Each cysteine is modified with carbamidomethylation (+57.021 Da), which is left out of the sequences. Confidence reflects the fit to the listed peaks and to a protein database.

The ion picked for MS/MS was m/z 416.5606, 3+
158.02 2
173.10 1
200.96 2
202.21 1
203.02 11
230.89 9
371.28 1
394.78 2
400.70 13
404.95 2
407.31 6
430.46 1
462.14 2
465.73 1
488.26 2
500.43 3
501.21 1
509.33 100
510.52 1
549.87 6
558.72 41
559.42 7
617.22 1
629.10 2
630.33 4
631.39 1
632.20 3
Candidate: MVSANKELVEK
Assignment confidence: almost certain, 99%
Close rivals: none found
Calculated monoisotopic mass: 1246.6591 Da
Precursor mass error: +0.7 ppm
Backbone bonds with an ion: 2 of 10
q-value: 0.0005
From protein: Peptidoglycan hydrolase CwlO-like protein (C8U37_10364, A0A2T5IPG4)
Protein positions: 143-153
Species: Trichococcus patagoniensis
Stretches of unproven order: S3-K11
Annotation:
158.02 2 unassigned
173.10 1 unassigned
200.96 2 unassigned
202.21 1 unassigned
203.02 11 a2
230.89 9 b2
371.28 1 unassigned
394.78 2 unassigned
400.70 13 unassigned
404.95 2 unassigned
407.31 6 unassigned
430.46 1 unassigned
462.14 2 unassigned
465.73 1 unassigned
488.26 2 unassigned
500.43 3 y9-H2O^2+
501.21 1 unassigned
509.33 100 y9^2+
510.52 1 unassigned
549.87 6 y10-H2O^2+
558.72 41 y10^2+
559.42 7 unassigned
617.22 1 unassigned
629.10 2 unassigned
630.33 4 unassigned
631.39 1 unassigned
632.20 3 unassigned

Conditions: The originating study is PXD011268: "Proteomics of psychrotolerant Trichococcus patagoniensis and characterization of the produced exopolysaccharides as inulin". Origin (species): Trichococcus patagoniensis. Sample details: strain: DSM 18806T; material: cells; treatment: growth at 30 °C; extract: French press lysate, in-gel tryptic digest; fraction: gel slice a. The peptides come from proteins digested with trypsin. How were the spectra acquired? On LTQ Orbitrap, using CID. Fragments were measured at unit resolution, so match them within 0.5 m/z.